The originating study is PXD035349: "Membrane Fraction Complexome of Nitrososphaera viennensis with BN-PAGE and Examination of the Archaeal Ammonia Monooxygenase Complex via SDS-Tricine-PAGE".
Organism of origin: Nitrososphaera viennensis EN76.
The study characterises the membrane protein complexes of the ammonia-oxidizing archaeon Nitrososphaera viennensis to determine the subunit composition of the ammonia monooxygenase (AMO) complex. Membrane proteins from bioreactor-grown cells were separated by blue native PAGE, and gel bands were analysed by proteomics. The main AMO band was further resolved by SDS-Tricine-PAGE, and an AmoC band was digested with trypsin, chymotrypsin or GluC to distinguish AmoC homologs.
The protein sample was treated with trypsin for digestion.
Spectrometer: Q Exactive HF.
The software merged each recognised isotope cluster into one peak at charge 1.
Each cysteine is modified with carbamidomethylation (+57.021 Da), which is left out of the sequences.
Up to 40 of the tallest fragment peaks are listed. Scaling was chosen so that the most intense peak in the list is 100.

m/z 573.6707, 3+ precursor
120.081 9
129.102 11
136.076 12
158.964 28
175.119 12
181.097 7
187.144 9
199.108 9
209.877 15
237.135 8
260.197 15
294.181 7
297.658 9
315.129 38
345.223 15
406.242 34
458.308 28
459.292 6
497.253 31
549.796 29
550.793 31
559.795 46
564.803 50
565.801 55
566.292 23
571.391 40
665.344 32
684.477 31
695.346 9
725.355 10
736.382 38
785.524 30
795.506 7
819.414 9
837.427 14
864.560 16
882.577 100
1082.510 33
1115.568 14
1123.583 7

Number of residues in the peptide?
16 residues in total.

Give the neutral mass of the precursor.
Neutral mass = 3 × (m/z − 1.00728) = 1717.990 Da.

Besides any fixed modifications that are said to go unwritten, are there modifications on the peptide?
Yes, the peptide is modified: oxidation on M3.

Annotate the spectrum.
175.12: y1
345.22: y3
458.31: y4
571.39: y5
684.48: y6
785.52: y7
882.58: y8
237.14: b2
497.25: b4
297.66: b5++
665.34: b6
736.38: b7
837.43: b8
864.56: y8-H2O
819.41: b8-H2O
565.80: b11-H2O++
181.10: int TP-H2O
199.11: int TP

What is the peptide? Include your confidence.
HVM[Oxidation]LPAATPTLIIGLR, probability 0.99

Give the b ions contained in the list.
b2, b4, b5, b6, b7 and b8.

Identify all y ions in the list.
y1, y3, y4, y5, y6, y7 and y8.